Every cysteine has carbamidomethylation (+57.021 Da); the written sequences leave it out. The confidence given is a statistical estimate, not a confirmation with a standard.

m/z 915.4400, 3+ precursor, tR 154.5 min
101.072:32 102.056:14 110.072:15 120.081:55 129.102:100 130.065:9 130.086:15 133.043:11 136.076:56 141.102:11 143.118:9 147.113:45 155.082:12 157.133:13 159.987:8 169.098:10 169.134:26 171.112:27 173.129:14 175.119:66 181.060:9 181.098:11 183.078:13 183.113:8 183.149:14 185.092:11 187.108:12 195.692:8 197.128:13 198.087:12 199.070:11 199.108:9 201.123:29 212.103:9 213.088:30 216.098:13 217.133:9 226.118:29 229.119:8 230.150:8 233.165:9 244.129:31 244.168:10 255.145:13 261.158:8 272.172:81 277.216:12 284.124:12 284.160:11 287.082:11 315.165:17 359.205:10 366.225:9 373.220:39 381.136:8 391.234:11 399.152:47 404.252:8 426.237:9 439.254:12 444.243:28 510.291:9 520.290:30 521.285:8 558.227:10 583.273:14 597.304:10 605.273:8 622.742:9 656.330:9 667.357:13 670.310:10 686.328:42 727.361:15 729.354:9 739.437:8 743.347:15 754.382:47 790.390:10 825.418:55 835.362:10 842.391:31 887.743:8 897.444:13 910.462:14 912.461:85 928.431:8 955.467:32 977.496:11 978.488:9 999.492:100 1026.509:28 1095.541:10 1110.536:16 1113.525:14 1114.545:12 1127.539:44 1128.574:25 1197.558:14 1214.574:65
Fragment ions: 175.119 = y1 +R, 272.172 = y2 +P, 373.220 = y3 +T, 520.290 = y4 +F, 667.357 = y5 +F, 754.382 = y6 +S, 825.418 = y7 +A, 912.461 = y8 +S, 999.492 = y9 +S, 1127.539 = y10 +Q, 1214.574 = y11 +S, 244.129 = b2 +KD, 444.243 = b4 +SL, 656.330 = b6 +PD, 727.361 = b7 +A, 842.391 = b8 +D, 955.467 = b9 +L, 1026.509 = b10 +A, 1113.525 = b11 +S, 255.145 = y2-NH3, 1110.536 = y10-NH3, 1197.558 = y11-NH3, 226.118 = b2-H2O, 426.237 = b4-H2O, 1095.541 = b11-H2O, 171.112 = internal TP-CO, 173.129 = internal SL-CO, 181.098 = internal TP-H2O, 183.113 = internal SL-H2O, 185.092 = internal PD-CO, 198.087 = internal SQ-H2O, 199.108 = internal TP, 201.123 = internal SL, 213.088 = internal PD, 216.098 = internal SQ, 229.119 = internal DL, 284.124 = internal PDA, 399.152 = internal PDAD, 583.273 = internal PDADLA, 101.072 = imm(Q), 120.081 = imm(F), 133.043 = imm(C(cam))
Suggested sequence: KDSLPDADLASCGSLSQSSASFFTPR, 90%
Elemental formula: C116H182N32O43S | Calculated mass: 2743.2759 Da | Mass error: +8.1 ppm | Bonds covered: 19 of 25 | Organism: Homo sapiens | Neutral mass: 2743.298 Da

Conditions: Organism of origin: Homo sapiens. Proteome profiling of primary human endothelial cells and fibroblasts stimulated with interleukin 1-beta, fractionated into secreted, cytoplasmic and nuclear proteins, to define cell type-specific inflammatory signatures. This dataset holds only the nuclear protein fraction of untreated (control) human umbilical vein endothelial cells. The sample: strain: primary human umbilical vein endothelial cells (HUVEC); material: cells; extract: nuclear protein fraction; treatment: untreated control; method: Q Exactive, data-dependent label-free. The protease used was trypsin. Precursor fragmentation: HCD.